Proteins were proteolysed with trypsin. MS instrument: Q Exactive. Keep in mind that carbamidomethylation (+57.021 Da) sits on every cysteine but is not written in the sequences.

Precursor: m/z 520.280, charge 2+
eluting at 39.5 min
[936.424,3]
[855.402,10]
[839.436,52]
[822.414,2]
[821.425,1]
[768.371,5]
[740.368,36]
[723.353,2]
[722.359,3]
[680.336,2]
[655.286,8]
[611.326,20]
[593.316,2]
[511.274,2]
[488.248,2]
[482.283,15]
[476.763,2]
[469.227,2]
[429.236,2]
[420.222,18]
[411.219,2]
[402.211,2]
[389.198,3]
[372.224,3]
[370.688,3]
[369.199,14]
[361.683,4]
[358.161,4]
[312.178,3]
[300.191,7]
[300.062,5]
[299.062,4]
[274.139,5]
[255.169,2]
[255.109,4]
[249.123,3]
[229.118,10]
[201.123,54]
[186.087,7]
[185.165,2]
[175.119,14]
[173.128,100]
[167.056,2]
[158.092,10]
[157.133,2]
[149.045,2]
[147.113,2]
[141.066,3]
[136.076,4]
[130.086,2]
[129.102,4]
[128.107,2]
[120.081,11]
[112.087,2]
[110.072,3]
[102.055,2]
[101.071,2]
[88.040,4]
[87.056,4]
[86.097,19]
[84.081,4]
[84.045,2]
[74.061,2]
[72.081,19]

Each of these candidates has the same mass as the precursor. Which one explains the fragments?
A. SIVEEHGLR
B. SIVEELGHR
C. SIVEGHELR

B, namely SIVEELGHR.

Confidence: 99%
Marked peaks: 72.08 -> Imm-V, 84.05 -> Imm-E-H2O, 86.10 -> Imm-L/I, 102.06 -> Imm-E, 110.07 -> Imm-H, 112.09 -> Imm-R-NH3, 158.09 -> y1-NH3, 173.13 -> a2, 175.12 -> y1, 201.12 -> b2, 229.12 -> int. VE, 300.19 -> b3, 312.18 -> y2, 358.16 -> int. VEE, 361.68 -> y6-H2O(2+), 369.20 -> y3, 370.69 -> y6(2+), 411.22 -> b4-H2O, 420.22 -> y7(2+), 429.24 -> b4, 476.76 -> y8(2+), 482.28 -> y4, 511.27 -> parent-H2O(2+), 593.32 -> y5-H2O, 611.33 -> y5, 722.36 -> y6-H2O, 740.37 -> y6, 821.43 -> y7-H2O, 822.41 -> y7-NH3, 839.44 -> y7